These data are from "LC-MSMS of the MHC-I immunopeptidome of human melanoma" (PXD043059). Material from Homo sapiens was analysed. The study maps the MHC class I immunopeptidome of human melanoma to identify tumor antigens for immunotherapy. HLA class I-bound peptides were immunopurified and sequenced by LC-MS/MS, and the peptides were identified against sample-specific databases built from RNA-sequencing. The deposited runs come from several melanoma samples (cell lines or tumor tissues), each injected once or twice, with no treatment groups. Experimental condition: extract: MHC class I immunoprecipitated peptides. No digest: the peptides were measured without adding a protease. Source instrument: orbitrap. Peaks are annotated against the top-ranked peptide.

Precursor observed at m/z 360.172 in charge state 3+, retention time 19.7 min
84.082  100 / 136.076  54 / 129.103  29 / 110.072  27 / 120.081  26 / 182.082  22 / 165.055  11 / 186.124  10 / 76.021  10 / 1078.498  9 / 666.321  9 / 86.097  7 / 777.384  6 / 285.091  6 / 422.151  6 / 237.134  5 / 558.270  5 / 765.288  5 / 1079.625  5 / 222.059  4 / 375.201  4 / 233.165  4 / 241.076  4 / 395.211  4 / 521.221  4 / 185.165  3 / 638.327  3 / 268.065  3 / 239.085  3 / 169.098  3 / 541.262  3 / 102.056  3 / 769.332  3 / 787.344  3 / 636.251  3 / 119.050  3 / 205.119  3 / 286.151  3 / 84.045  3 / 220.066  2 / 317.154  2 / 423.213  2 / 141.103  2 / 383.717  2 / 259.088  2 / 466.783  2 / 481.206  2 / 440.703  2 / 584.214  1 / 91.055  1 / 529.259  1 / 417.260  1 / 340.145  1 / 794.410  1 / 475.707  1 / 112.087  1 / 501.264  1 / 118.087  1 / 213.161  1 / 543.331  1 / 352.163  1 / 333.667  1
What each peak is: 182.082 -> y1 +Y, 285.091 -> y2 +C, 422.151 -> y3 +H, 521.221 -> y4 +V, 636.251 -> y5 +D, 765.288 -> y6 +E, 475.707 -> y8(2+) +GK, 186.124 -> b2 +KG, 169.098 -> b2-NH3, 541.262 -> b5-NH3, 777.384 -> b7-NH3, 440.703 -> b8-NH3(2+), 1078.498 -> precursor, 340.145 -> int. VHC, 352.163 -> int. DVH, 481.206 -> int. EDVH, 84.045 -> imm E-H2O, 84.082 -> imm K-NH3, 102.056 -> imm E, 110.072 -> imm H, 136.076 -> imm Y
Call: KGKEDVHCY, very strong
Modified residues: none | Molecular formula: C46H71N13O15S | Calculated monoisotopic mass: 1077.4913 Da | Bond coverage: 8 of 8 | Protein: Insulin-like growth factor-binding protein 3 (IGFBP3, P17936) | Location: 278-286 | Neutral mass: 1077.494 Da | Order taken from the database: none